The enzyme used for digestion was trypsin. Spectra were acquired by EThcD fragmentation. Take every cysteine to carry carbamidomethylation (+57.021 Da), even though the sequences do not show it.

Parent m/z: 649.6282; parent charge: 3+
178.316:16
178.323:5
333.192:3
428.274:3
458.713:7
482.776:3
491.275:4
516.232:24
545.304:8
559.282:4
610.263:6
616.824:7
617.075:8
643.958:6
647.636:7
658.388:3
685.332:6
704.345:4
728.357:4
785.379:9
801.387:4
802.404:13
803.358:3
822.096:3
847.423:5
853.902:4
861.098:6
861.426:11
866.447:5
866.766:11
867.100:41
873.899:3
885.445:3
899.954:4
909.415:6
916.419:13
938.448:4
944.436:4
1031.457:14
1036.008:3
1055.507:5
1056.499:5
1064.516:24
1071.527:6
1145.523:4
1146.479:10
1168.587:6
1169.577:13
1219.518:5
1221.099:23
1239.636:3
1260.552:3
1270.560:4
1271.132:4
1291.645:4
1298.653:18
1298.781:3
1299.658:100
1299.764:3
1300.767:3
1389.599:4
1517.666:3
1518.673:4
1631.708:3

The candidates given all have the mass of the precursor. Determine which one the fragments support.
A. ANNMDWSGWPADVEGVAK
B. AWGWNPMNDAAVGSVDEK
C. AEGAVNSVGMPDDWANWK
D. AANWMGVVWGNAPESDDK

C - AEGAVNSVGMPDDWANWK.

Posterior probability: 99%
Assignments: 516.232 [y8++]; 1031.457 [y8+]; 916.419 [b10+]; 802.404 [c9+]; 1146.479 [z9+]; 785.379 [b9+]; 610.263 [y10++]; 643.958 [precursor-NH3+++]; 1219.518 [y10+]; 728.357 [b8+]; 1389.599 [z12+]; 704.345 [y5+]; 1145.523 [c12+]; 559.282 [c6+]; 1518.673 [c15+ isotope]; 1631.708 [c16+]; 1260.552 [c13+]; 803.358 [z6+]; 333.192 [y2+]; 1517.666 [c15+]; 873.899 [y16++]